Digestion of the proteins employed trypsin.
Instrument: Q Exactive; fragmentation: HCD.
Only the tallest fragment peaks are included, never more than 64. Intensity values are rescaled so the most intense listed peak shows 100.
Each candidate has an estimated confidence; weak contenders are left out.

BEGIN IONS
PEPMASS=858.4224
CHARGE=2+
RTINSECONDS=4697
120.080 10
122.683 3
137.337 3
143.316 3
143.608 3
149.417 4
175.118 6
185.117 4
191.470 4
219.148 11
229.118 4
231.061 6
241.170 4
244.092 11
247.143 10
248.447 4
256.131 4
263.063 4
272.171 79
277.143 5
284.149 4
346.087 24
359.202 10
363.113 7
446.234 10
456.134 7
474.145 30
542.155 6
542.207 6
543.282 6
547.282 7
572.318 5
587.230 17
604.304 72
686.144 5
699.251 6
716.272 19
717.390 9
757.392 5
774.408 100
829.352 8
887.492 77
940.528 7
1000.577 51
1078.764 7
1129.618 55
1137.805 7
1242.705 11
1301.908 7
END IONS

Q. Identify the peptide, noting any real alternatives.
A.
#1 DDDQIEIIGIGTSPSR, fairly confident, 90%

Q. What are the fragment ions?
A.
175.118 y1+
231.061 b2+
244.092 internal DQ
346.087 b3+
359.202 y3+
446.234 y4+
456.134 b4-H2O+
474.145 b4+
547.282 y5+
587.230 b5+
604.304 y6+
699.251 b6-NH3+
716.272 b6+
717.390 y7+
774.408 y8+
829.352 b7+
887.492 y9+
1000.577 y10+
1129.618 y11+
1242.705 y12+

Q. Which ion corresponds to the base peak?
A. The peak at m/z 774.408 belongs to y8+, i.e. the last 8 residues (GIGTSPSR), charge 1+.